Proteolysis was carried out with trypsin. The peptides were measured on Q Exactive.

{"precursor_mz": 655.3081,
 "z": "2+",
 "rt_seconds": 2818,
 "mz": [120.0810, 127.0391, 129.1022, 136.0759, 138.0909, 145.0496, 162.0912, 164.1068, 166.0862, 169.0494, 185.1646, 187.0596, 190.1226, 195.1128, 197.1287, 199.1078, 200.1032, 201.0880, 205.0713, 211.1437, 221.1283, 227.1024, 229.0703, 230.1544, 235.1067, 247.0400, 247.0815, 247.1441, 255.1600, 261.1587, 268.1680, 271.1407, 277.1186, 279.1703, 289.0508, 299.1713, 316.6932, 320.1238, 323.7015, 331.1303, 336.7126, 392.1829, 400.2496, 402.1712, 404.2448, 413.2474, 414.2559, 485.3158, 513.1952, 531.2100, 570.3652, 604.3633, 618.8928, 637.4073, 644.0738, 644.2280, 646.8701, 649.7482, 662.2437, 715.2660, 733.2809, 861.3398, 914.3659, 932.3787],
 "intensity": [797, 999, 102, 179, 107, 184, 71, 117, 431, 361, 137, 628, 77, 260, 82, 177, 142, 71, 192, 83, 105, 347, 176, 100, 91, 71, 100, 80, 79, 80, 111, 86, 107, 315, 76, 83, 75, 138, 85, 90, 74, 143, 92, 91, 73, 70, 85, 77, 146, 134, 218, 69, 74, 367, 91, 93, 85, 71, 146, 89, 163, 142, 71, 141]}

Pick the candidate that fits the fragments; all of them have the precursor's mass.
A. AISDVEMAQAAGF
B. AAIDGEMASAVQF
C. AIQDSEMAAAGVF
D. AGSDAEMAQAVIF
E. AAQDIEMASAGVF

D, AGSDAEMAQAVIF.

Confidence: very strong, 99%
Peak assignments:
166.0862	y1
279.1703	y2
531.2100	b6
662.2437	b7
733.2809	b8
861.3398	b9
932.3787	b10
261.1587	y2-H2O
513.1952	b6-H2O
644.2280	b7-H2O
715.2660	b8-H2O
914.3659	b10-H2O
271.1407	internal-AQA
299.1713	internal-QAV
120.0810	imm(F)